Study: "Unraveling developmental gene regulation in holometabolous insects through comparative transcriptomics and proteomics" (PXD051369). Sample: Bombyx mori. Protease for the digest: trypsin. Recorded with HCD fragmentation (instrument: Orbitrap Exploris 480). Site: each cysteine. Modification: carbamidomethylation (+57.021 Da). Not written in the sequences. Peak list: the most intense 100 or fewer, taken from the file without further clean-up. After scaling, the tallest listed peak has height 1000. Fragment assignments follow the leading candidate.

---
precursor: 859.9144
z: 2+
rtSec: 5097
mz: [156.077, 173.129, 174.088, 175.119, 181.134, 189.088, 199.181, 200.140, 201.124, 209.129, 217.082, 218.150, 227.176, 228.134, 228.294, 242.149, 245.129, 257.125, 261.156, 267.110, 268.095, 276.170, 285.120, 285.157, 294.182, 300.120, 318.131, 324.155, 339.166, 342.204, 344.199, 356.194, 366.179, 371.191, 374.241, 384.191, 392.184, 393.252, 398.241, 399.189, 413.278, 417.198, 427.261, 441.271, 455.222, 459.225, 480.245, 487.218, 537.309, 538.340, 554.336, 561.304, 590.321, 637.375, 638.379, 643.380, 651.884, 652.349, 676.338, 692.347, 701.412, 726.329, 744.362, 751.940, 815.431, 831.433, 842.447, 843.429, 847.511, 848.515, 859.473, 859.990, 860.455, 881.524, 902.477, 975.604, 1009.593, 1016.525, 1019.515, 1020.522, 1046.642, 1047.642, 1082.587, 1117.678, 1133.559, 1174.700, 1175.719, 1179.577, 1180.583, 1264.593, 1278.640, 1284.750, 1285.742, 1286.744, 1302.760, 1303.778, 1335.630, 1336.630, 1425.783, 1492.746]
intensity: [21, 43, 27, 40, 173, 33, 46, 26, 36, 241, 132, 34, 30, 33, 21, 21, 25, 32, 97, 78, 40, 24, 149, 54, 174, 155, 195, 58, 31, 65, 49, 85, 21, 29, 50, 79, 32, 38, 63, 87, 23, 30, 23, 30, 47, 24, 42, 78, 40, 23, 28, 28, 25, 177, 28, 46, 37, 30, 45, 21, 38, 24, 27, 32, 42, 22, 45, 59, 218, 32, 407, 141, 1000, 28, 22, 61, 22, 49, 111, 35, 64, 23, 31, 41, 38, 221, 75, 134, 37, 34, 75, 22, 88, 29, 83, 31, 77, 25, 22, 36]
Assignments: 218.150 is y2+ +AK, 480.245 is y4+ +FD, 1019.515 is y9+, 1133.559 is y10+ +N, 1264.593 is y11+ +M, 1335.630 is y12+ +A, 285.120 is b2+ +[Acetyl]-NQ, 384.191 is b3+ +V, 455.222 is b4+ +A, 200.140 is y2-H2O+, 201.124 is y2-NH3+, 267.110 is b2-H2O+, 268.095 is b2-NH3+, 366.179 is b3-H2O+, 257.125 is a2+, 356.194 is a3+, 1020.522 is y9+ M+1, 1336.630 is y12+ M+1
Sequence: [Acetyl]-NQVAMNPNNTIFDAK (75%); else something else (25%)